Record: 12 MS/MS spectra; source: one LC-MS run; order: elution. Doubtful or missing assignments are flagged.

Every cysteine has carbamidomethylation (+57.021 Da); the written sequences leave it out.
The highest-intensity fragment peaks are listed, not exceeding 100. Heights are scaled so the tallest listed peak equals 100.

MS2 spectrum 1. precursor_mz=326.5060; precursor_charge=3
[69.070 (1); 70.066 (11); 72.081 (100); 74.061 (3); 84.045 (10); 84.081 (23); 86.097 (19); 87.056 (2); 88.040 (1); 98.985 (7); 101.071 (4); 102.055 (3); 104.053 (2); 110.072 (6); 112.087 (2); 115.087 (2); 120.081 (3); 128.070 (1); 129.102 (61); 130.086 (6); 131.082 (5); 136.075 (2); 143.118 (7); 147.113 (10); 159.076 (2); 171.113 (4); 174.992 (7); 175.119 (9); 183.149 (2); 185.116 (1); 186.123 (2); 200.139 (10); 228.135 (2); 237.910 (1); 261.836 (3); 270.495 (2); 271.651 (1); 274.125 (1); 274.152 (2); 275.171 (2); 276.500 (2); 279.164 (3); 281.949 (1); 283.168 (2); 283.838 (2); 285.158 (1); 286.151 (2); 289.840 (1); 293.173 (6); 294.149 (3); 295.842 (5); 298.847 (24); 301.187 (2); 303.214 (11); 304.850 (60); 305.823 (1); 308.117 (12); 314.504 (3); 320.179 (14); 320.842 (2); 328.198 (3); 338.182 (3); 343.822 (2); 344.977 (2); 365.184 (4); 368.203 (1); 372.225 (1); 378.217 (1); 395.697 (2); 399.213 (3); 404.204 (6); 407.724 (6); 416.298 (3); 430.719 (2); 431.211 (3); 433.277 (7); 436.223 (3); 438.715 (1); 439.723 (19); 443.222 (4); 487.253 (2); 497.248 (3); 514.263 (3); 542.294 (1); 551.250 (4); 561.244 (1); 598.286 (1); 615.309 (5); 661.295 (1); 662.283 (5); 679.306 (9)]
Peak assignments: 147.113 [y1 +K], 74.061 [y1^2], 294.149 [y2 +M[Oxidation]], 365.184 [y3 +A], 436.223 [y4 +A], 551.250 [y5 +D], 679.306 [y6 +Q], 404.204 [y7^2 +K], 439.723 [y8^2 +A], 171.113 [b2 +VA], 542.294 [b5 +KQD], 271.651 [b5^2], 129.102 [y1-H2O], 130.086 [y1-NH3], 301.187 [y3-CH4SO], 372.225 [y4-CH4SO], 487.253 [y5-CH4SO], 615.309 [y6-CH4SO], 661.295 [y6-H2O], 662.283 [y6-NH3], 395.697 [y7-NH3^2], 407.724 [y8-CH4SO^2], 430.719 [y8-H2O^2], 431.211 [y8-NH3^2], 143.118 [a2], 328.198 [int(AKQ)], 443.222 [int(AKQD)], 72.081 [V immonium], 84.045 [Q-NH3 immonium], 84.081 [K-NH3 immonium], 88.040 [D immonium], 101.071 [Q immonium], 104.053 [M immonium]
Proposed peptide: VAKQDAAM[Oxidation]K
Estimated confidence: 0.90
Bonds covered: 8 of 8; Measured neutral mass: 976.496 Da

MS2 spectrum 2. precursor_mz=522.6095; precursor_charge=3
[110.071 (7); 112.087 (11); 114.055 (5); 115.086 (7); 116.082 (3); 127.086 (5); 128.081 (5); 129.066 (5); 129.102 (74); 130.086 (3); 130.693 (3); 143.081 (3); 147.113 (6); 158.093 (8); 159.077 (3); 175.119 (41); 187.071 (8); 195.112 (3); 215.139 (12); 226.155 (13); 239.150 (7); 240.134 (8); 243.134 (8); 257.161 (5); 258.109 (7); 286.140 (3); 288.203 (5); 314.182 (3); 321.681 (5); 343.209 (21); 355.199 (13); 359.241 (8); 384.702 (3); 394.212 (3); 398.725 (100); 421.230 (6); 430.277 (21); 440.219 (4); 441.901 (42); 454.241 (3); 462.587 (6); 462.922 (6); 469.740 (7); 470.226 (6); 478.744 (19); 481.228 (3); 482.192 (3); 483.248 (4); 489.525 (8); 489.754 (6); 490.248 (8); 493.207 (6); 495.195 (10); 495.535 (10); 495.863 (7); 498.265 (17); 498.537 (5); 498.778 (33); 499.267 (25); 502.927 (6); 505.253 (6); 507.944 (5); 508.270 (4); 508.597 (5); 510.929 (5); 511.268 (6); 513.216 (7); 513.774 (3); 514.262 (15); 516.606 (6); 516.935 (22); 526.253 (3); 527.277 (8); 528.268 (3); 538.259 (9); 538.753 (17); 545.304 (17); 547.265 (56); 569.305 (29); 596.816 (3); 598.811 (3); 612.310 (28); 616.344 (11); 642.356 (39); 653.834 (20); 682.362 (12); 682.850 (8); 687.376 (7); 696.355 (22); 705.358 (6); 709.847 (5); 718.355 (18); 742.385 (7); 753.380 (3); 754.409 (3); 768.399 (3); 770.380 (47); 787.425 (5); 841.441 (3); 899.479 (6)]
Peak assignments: 175.119 [y1 +R], 343.209 [y3 +PA], 569.305 [y5 +PE], 398.725 [y7^2 +AR], 527.277 [y9^2 +QE], 441.901 [y11^3 +NR], 243.134 [b2 +LE], 770.380 [b6], 499.267 [b8^2 +AR], 612.310 [b10^2 +PE], 696.355 [b12^2 +PA], 158.093 [y1-NH3], 454.241 [y4-H2O], 596.816 [y10-NH3^2], 653.834 [y11-NH3^2], 718.355 [y12-NH3^2], 215.139 [a2], 742.385 [a6], 516.606 [p-H2O^3], 516.935 [p-NH3^3], 112.087 [R-NH3 immonium]
Proposed peptide: LENRQEARPEPAR
Estimated confidence: 0.98
Bonds covered: 6 of 12; Measured neutral mass: 1564.807 Da

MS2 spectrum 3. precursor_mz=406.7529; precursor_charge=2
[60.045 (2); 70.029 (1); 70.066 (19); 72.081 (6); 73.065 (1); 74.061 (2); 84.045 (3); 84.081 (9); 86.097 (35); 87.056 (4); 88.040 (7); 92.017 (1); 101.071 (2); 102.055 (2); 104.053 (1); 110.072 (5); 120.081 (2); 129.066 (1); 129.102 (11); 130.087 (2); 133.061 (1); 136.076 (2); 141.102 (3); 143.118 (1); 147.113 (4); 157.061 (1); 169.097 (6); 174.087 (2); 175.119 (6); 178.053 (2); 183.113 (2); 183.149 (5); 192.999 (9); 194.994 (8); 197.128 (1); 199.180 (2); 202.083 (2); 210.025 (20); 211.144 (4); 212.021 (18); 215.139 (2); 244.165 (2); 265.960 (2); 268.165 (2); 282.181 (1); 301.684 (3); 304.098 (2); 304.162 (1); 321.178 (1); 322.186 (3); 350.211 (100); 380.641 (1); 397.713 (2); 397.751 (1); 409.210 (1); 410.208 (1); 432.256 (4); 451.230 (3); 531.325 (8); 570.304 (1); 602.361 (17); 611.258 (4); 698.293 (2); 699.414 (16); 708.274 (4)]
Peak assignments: 175.119 [y1 +R], 304.162 [y2 +E], 432.256 [y3 +K], 531.325 [y4 +V], 602.361 [y5 +A], 301.684 [y5^2], 699.414 [y6 +P], 350.211 [y6^2], 211.144 [b2 +IP], 282.181 [b3 +A], 183.149 [a2], 397.751 [p-H2O^2], 141.102 [int(PA-CO)], 169.097 [int(PA)], 268.165 [int(PAV)], 70.066 [P immonium], 72.081 [V immonium], 84.045 [E-H2O immonium], 84.081 [K-NH3 immonium], 86.097 [L/I immonium], 102.055 [E immonium]
Proposed peptide: IPAVKER
Estimated confidence: 0.99
Bonds covered: 6 of 6; Measured neutral mass: 811.491 Da

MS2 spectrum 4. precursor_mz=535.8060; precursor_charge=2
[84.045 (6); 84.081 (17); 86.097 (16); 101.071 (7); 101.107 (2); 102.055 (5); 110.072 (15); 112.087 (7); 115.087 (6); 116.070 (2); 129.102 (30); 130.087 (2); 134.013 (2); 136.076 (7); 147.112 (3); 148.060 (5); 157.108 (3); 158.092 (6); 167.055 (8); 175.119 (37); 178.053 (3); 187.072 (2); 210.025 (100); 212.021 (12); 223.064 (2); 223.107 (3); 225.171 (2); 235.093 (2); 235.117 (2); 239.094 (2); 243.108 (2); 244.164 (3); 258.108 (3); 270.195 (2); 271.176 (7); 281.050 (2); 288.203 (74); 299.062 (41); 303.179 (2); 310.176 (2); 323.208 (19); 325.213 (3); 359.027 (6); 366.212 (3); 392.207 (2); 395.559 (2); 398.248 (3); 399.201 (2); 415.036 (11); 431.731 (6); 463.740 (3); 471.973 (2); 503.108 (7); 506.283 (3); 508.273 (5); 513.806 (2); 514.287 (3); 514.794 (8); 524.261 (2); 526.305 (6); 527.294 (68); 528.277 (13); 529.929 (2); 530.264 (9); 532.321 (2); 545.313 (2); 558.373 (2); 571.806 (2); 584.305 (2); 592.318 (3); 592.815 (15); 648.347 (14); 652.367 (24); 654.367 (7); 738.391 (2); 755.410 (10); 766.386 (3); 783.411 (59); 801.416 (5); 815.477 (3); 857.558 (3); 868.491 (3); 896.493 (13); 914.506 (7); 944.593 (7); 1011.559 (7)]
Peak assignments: 175.119 [y1 +R], 288.203 [y2 +L], 545.313 [y4 +QE], 801.416 [y6 +QQ], 914.506 [y7 +L], 270.195 [b2 +RL], 398.248 [b3 +Q], 526.305 [b4 +Q], 654.367 [b5 +Q], 783.411 [b6 +E], 392.207 [b6^2], 896.493 [b7 +L], 157.108 [y1-H2O], 158.092 [y1-NH3], 271.176 [y2-NH3], 528.277 [y4-NH3], 766.386 [b6-NH3], 755.410 [a6], 527.294 [p-NH3^2], 84.045 [E-H2O immonium], 86.097 [L/I immonium], 101.071 [Q immonium], 102.055 [E immonium], 112.087 [R-NH3 immonium]
Proposed peptide: RLQQQELR
Estimated confidence: 0.99
Bonds covered: 7 of 7; Measured neutral mass: 1069.597 Da

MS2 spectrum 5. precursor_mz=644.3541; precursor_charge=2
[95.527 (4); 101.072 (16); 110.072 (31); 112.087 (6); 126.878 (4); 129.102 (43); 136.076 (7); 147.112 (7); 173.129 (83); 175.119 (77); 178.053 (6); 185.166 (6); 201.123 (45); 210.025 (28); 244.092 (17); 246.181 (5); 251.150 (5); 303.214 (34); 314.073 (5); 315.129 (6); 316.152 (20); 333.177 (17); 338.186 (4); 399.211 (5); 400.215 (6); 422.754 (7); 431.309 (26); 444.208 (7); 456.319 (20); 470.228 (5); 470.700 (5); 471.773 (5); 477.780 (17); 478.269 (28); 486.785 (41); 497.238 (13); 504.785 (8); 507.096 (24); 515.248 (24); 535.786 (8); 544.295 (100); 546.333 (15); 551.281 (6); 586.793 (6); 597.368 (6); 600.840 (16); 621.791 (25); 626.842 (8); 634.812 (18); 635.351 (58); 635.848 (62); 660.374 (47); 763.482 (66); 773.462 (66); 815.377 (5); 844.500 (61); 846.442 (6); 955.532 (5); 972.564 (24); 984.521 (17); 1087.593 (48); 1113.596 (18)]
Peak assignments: 175.119 [y1 +R], 303.214 [y2 +K], 431.309 [y3 +K], 546.333 [y4 +D], 660.374 [y5 +N], 773.462 [y6 +I], 844.500 [y7 +A], 422.754 [y7^2], 972.564 [y8 +Q], 486.785 [y8^2], 1087.593 [y9 +D], 544.295 [y9^2], 600.840 [y10^2 +L], 201.123 [b2 +SL], 316.152 [b3 +D], 444.208 [b4 +Q], 515.248 [b5 +A], 1113.596 [b10], 955.532 [y8-NH3], 477.780 [y8-H2O^2], 478.269 [y8-NH3^2], 535.786 [y9-NH3^2], 497.238 [b5-H2O], 173.129 [a2], 635.351 [p-H2O^2], 635.848 [p-NH3^2], 244.092 [int(DQ)], 315.129 [int(DQA)], 101.072 [Q immonium], 112.087 [R-NH3 immonium]
Proposed peptide: SLDQAINDKKR
Estimated confidence: 0.99
Bonds covered: 10 of 10; Measured neutral mass: 1286.694 Da

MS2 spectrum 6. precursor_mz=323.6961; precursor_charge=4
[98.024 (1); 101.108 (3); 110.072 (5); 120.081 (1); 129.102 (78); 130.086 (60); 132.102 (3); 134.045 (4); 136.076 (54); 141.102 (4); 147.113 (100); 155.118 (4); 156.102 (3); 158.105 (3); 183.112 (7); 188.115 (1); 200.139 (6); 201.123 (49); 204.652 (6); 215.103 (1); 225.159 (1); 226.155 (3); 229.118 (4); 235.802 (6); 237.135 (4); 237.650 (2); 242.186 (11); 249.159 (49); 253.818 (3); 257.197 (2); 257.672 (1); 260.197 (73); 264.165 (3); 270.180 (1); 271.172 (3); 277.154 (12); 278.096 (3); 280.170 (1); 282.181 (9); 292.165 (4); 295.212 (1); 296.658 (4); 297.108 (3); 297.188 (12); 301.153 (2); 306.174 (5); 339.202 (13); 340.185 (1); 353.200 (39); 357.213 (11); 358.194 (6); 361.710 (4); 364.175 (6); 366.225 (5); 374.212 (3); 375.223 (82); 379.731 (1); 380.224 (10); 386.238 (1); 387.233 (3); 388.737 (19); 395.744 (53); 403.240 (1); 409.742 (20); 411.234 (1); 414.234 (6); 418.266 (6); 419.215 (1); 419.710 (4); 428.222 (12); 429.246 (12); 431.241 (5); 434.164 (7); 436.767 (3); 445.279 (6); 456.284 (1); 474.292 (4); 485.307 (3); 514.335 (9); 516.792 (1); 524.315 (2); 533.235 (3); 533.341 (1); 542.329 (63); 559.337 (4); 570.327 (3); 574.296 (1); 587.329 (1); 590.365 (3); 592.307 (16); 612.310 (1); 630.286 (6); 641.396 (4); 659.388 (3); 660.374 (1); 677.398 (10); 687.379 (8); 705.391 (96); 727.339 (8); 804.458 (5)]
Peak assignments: 147.113 [y1 +K], 260.197 [y2 +I], 375.223 [y3 +D], 188.115 [y3^2], 474.292 [y4 +V], 237.650 [y4^2], 277.154 [b2 +IY], 533.341 [b4 +KK], 590.365 [b5 +G], 705.391 [b6 +D], 353.200 [b6^2], 235.802 [b6^3], 409.742 [b7^2 +I], 516.792 [b9^2 +VD], 129.102 [y1-H2O], 130.086 [y1-NH3], 242.186 [y2-H2O], 357.213 [y3-H2O], 358.194 [y3-NH3], 456.284 [y4-H2O], 687.379 [b6-H2O], 249.159 [a2], 677.398 [a6], 201.123 [int(DI-CO)], 215.103 [int(VD)], 229.118 [int(DI)], 257.197 [int(KK)], 292.165 [int(YK)], 301.153 [int(KGD)], 414.234 [int(KGDI)], 429.246 [int(KKGD)], 101.108 [K immonium], 136.076 [Y immonium]
Proposed peptide: IYKKGDIVDIK
Estimated confidence: 0.99
Bonds covered: 8 of 10; Measured neutral mass: 1290.755 Da

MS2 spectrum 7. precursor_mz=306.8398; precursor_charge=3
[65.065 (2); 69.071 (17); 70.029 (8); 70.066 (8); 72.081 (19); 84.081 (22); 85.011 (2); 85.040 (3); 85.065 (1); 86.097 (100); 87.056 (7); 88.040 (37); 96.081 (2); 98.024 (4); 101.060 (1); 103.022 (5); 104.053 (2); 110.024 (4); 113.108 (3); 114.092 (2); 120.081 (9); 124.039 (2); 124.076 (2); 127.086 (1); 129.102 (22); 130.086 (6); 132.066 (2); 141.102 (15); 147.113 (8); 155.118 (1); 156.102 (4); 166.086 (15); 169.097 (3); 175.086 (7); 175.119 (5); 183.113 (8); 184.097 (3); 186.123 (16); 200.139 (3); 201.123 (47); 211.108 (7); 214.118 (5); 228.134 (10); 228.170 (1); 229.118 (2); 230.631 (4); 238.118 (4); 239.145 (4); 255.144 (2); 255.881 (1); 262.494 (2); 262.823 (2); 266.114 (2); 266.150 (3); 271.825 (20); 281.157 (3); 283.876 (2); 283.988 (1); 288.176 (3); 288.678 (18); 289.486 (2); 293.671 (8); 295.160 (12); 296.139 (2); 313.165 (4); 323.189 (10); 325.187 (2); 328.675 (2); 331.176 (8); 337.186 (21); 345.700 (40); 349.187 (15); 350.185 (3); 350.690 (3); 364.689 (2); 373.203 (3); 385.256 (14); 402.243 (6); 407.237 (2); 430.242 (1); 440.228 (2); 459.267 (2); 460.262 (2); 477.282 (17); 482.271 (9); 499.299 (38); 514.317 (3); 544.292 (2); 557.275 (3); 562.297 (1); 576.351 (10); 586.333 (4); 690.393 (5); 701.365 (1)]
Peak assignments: 147.113 [y1 +K], 477.282 [y4 +SRS], 239.145 [y4^2], 576.351 [y5 +V], 288.678 [y5^2], 129.102 [y1-H2O], 130.086 [y1-NH3], 459.267 [y4-H2O], 230.631 [y4-NH3^2], 407.237 [y8-H2O^2], 70.066 [P immonium], 72.081 [V immonium], 84.081 [K-NH3 immonium]
Proposed peptide: SSPAVSRSK
Estimated confidence: 0.70
Measured neutral mass: 917.498 Da

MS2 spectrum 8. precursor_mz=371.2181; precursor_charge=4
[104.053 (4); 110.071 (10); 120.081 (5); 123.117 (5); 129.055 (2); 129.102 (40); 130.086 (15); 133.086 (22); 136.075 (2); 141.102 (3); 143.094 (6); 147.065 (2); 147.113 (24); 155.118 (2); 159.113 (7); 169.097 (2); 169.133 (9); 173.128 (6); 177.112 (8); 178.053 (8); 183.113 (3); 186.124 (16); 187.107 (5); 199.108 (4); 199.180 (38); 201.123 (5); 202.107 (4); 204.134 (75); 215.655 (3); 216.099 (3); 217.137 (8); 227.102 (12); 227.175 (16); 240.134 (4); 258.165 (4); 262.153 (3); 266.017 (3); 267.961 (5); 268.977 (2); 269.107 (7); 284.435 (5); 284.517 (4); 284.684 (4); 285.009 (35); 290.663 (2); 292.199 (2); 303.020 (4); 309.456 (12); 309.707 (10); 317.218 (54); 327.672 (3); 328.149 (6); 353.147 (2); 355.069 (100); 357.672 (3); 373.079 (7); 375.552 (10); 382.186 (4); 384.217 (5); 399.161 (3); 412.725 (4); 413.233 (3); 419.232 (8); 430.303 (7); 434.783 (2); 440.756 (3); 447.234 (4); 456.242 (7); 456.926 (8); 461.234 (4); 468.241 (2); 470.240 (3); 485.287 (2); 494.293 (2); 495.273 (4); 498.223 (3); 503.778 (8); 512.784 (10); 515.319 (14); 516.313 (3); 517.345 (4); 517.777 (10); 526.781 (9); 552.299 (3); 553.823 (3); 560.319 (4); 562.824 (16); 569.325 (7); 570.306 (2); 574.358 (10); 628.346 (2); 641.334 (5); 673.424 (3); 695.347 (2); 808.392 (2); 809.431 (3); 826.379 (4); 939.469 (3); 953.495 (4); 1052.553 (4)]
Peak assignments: 147.113 [y1 +K], 204.134 [y2 +G], 317.218 [y3 +I], 159.113 [y3^2], 430.303 [y4 +I], 215.655 [y4^2], 574.358 [y6 +GS], 673.424 [y7 +V], 494.293 [y10^2 +GKE], 562.824 [y11^2 +H], 375.552 [y11^3], 628.346 [y12^2 +M], 419.232 [y12^3], 456.926 [y13^3 +L], 227.175 [b2 +LL], 495.273 [b4 +MH], 552.299 [b5 +G], 809.431 [b7 +KE], 1052.553 [b10 +VGS], 526.781 [b10^2], 129.102 [y1-H2O], 130.086 [y1-NH3], 186.124 [y2-H2O], 187.107 [y2-NH3], 485.287 [y10-H2O^2], 553.823 [y11-H2O^2], 517.777 [b10-H2O^2], 199.180 [a2], 173.128 [int(SI-CO)], 183.113 [int(SI-H2O)], 201.123 [int(SI)], 269.107 [int(MH)], 104.053 [M immonium], 110.071 [H immonium]
Proposed peptide: LLMHGKEVGSIIGK
Estimated confidence: 0.99
Bonds covered: 11 of 13; Measured neutral mass: 1480.843 Da

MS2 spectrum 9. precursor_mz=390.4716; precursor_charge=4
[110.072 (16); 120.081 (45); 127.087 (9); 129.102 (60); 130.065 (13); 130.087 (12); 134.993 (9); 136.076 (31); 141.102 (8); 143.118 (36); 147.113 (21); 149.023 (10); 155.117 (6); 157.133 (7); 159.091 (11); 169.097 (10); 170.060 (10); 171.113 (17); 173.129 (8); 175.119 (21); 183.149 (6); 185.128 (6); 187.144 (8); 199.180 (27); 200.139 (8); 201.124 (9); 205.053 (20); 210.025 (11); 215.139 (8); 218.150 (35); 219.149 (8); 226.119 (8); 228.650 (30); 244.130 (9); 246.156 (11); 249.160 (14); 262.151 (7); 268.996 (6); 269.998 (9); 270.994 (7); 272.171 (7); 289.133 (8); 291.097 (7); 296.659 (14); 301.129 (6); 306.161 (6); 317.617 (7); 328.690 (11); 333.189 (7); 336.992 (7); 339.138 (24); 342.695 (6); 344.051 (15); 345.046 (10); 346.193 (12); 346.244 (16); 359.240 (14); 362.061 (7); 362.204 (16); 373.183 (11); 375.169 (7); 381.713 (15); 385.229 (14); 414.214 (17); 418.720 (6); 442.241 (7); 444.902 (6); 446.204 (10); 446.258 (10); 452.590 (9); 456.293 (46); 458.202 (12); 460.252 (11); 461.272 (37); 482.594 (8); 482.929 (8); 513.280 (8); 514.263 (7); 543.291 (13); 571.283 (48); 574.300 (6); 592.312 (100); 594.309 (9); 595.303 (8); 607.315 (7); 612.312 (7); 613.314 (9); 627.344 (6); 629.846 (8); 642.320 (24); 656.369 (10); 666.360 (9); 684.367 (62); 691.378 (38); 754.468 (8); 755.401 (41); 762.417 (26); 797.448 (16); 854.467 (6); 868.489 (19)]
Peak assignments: 147.113 [y1 +K], 218.150 [y2 +A], 346.244 [y3 +K], 461.272 [y4 +D], 592.312 [y5 +M], 296.659 [y5^2], 691.378 [y6 +V], 346.193 [y6^2], 762.417 [y7 +A], 381.713 [y7^2], 444.902 [y12^3], 482.594 [y13^3 +I], 627.344 [b5], 684.367 [b6 +G], 797.448 [b7 +L], 868.489 [b8 +A], 607.315 [b11^2 +VMD], 129.102 [y1-H2O], 130.087 [y1-NH3], 200.139 [y2-H2O], 201.124 [y2-NH3], 574.300 [y5-H2O], 666.360 [b6-H2O], 199.180 [a2], 656.369 [a6], 375.169 [int(MDK)], 446.204 [int(MDKA)], 458.202 [int(RDEG)], 514.263 [int(IRDE)], 482.929 [y13^3 M+1]
Proposed peptide: LIRDEGLAVMDKAK
Estimated confidence: 0.99
Bonds covered: 11 of 13; Measured neutral mass: 1557.857 Da
Likely also present: LYHPTVPLAR, 3+, precursor 389.56. Ions: 175.119 [y1], 246.156 [y2], 359.240 [y3], 414.214 [b3], 456.293 [y4], 612.312 [b5]

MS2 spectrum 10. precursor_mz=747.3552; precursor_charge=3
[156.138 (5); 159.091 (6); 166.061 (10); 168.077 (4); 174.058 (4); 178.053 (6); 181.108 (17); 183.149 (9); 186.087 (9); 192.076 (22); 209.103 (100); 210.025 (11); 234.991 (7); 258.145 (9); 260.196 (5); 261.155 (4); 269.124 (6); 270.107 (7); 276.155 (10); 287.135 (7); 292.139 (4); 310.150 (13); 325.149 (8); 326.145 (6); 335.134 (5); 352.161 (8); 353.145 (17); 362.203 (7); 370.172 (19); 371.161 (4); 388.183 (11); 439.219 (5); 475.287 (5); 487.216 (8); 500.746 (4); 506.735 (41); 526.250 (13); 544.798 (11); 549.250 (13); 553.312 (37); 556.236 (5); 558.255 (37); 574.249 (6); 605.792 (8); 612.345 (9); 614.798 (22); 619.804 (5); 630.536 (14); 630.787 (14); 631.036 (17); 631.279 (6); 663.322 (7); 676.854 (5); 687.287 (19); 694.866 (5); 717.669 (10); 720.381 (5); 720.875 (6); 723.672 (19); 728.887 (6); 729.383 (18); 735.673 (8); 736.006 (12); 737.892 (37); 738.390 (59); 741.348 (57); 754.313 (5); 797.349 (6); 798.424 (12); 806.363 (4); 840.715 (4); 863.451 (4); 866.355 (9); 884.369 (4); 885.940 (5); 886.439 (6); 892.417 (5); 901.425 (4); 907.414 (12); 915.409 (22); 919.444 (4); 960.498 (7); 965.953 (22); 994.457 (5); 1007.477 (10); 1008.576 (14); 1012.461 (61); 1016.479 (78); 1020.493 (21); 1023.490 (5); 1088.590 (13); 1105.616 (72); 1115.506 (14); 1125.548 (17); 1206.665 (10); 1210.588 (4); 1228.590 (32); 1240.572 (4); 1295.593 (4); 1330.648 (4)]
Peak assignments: 276.155 [y2 +EK], 439.219 [y3 +Y], 526.250 [y4 +S], 915.409 [y7 +PYE], 1012.461 [y8 +P], 506.735 [y8^2], 1125.548 [y9 +I], 1240.572 [y10 +D], 885.940 [y14^2], 965.953 [y15^2 +C], 1016.479 [y16^2 +T], 723.672 [y17^3 +H], 209.103 [b2 +AH], 310.150 [b3 +T], 500.746 [b8^2], 1115.506 [b9 +D], 558.255 [b9^2], 1228.590 [b10 +I], 614.798 [b10^2], 663.322 [b11^2 +P], 901.425 [b15^2], 258.145 [y2-H2O], 994.457 [y8-H2O], 1007.477 [y16-H2O^2], 292.139 [b3-H2O], 549.250 [b9-H2O^2], 1210.588 [b10-H2O], 605.792 [b10-H2O^2], 892.417 [b15-H2O^2], 181.108 [a2], 741.348 [p-H2O^3], 487.216 [int(PPYE)], 574.249 [int(PPYES)], 886.439 [y14^2 M+1]
Proposed peptide: AHTCFNRIDIPPYESYEK
Estimated confidence: 0.99
Bonds covered: 11 of 17; Measured neutral mass: 2239.044 Da

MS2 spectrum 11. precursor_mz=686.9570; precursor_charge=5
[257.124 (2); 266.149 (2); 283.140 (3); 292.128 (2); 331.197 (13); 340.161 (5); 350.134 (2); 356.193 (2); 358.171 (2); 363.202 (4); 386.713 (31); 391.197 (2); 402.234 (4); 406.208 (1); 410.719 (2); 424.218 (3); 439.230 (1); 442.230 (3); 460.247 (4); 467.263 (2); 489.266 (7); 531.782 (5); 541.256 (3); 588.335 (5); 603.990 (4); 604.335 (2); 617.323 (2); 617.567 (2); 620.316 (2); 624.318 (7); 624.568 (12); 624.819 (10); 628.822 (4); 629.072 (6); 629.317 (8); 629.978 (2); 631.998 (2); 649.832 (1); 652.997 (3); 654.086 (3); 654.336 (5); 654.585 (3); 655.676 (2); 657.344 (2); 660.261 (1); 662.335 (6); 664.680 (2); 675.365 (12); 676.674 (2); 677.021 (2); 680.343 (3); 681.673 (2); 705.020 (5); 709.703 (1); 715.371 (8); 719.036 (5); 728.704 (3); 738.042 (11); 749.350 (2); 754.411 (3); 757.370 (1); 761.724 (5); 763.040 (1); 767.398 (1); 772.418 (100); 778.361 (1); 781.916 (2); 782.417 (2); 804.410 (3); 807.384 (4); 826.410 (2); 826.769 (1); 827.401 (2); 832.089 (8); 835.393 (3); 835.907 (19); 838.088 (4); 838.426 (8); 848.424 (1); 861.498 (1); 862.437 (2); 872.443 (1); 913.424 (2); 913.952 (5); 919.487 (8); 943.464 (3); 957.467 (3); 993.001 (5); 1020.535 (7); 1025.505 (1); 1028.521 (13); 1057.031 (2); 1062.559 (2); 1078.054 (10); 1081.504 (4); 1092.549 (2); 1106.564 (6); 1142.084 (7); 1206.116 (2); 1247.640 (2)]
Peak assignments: 331.197 [y3 +PSK], 402.234 [y4 +A], 489.266 [y5 +S], 588.335 [y6 +V], 675.365 [y7 +S], 772.418 [y8 +P], 386.713 [y8^2], 919.487 [y9 +F], 460.247 [y9^2], 1020.535 [y10 +T], 624.318 [y29^5], 467.263 [b9^2], 1062.559 [b10 +E], 531.782 [b10^2], 781.916 [b14^2], 943.464 [b16^2 +YC], 629.317 [b16^3], 993.001 [b17^2 +V], 662.335 [b17^3], 1028.521 [b18^2 +A], 1078.054 [b19^2 +V], 719.036 [b19^3], 1106.564 [b20^2 +G], 738.042 [b20^3], 1142.084 [b21^2 +A], 761.724 [b21^3], 1206.116 [b22^2 +Q], 804.410 [b22^3], 838.088 [b23^3 +T], 754.411 [y8-H2O], 715.371 [y15-NH3^2], 1247.640 [b23-H2O^2], 257.124 [int(GAQ)], 292.128 [int(QY)], 356.193 [int(VGAQ)], 358.171 [int(GAQT)], 442.230 [int(PSVSA)], 782.417 [b14^2 M+1], 838.426 [b23^3 M+1]
Proposed peptide: LLSKEGPAHEPKFQYCVAVGAQTFPSVSAPSK
Estimated confidence: 0.99
Bonds covered: 18 of 31; Measured neutral mass: 3429.749 Da

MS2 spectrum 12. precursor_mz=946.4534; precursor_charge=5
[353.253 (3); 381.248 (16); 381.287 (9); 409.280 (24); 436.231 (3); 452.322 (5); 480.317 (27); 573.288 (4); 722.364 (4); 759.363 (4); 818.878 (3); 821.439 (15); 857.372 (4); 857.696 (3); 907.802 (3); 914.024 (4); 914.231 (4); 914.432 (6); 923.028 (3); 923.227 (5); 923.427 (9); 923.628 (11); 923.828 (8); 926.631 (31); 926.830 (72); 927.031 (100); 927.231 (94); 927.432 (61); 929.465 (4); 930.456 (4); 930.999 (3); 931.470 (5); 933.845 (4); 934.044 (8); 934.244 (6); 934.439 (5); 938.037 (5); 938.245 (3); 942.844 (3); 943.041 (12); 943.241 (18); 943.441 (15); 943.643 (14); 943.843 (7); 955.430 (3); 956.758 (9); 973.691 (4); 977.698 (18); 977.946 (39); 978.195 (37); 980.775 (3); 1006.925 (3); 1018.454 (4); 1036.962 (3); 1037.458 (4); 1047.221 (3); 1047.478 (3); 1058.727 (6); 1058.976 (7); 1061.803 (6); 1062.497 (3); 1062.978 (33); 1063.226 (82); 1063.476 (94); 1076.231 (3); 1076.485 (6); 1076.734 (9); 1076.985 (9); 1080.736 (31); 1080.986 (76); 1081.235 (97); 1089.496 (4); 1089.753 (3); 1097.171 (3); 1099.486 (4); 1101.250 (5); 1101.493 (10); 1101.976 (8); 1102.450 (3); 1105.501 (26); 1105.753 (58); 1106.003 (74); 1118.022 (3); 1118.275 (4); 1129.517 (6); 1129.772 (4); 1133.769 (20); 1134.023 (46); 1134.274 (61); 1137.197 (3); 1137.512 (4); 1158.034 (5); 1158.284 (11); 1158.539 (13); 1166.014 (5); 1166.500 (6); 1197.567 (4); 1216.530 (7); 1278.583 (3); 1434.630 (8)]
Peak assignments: 436.231 [y3 +NFR], 573.288 [y4 +H], 759.363 [y5 +W], 1278.583 [y8 +WM[Oxidation]W], 818.878 [y11^2 +EKT], 955.430 [y14^2 +SGE], 1036.962 [y15^2 +Y], 1101.493 [y16^2 +E], 1166.014 [y17^2 +E], 1216.530 [y18^2 +T], 1434.630 [y22^2], 956.758 [y22^3], 1018.454 [y24^3 +NA], 409.280 [b4], 480.317 [b5 +A], 821.439 [b8 +PED], 930.999 [b17^2], 923.427 [y14-CH4SO^2], 381.287 [a4], 452.322 [a5], 942.844 [p-H2O^5], 943.041 [p-NH3^5], 943.241 [p-NH3^5 M+1], 943.441 [p-NH3^5 M+2], 943.643 [p-NH3^5 M+3], 1037.458 [y15^2 M+1]
Proposed peptide: VPLVAPEDLRDDIIENAPTTHTEEYSGEEKTWM[Oxidation]WWHNFR
Estimated confidence: 0.90
Bonds covered: 15 of 38; Measured neutral mass: 4727.231 Da

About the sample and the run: Species: Homo sapiens. The proteins underwent trypsin digestion. Spectra were recorded on Q Exactive using HCD fragmentation.